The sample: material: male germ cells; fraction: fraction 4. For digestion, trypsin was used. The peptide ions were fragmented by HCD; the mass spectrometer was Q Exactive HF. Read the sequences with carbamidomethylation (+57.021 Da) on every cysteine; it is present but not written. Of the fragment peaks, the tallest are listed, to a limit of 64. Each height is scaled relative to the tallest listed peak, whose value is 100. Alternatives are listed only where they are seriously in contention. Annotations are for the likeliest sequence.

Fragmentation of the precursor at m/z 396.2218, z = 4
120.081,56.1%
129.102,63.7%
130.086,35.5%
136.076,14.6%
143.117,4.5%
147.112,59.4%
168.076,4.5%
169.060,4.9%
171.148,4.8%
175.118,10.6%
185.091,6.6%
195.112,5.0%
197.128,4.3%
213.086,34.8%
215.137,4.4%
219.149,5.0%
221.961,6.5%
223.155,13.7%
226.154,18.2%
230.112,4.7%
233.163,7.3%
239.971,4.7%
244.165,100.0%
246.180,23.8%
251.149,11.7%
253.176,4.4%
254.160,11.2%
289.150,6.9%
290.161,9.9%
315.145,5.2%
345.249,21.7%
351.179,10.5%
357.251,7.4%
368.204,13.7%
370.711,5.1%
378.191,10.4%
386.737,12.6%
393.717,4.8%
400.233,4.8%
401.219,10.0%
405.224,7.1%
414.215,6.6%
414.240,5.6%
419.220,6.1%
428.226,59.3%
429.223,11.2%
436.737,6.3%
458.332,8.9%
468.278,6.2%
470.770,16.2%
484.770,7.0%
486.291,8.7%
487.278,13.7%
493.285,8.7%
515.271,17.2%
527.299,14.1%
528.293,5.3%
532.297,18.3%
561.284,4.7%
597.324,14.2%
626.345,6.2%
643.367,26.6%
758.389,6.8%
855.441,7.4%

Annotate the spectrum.
y(2)+ at 244.17, y(1)-H2O+ at 129.10, y(1)+ at 147.11, b(7)++ at 428.23, imm. F at 120.08, y(1)-NH3+ at 130.09, internal PD at 213.09, b(5)+ at 643.37, y(2)-H2O+ at 226.15, b(4)+ at 515.27, y(5)-NH3+ at 597.32, b(3)+ at 368.20, a(4)+ at 487.28, b(2)+ at 254.16, b(3)-NH3+ at 351.18, y(4)+ at 486.29, b(7)+ at 855.44, y(3)+ at 357.25, b(8)++ at 484.77, internal PD-CO at 185.09, y(4)-H2O+ at 468.28, b(5)-NH3+ at 626.35, b(7)-H2O++ at 419.22, b(6)++ at 370.71

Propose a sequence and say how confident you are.
RPNFKPDIQEIPK - almost certain, 99%

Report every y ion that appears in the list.
y1, y2, y3 and y4.

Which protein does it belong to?
Wings apart-like protein homolog (Wapl, Q65Z40), residues 48 to 60.

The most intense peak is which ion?
m/z 244.165: y(2)+, the last 2 residues (PK), charge 1+.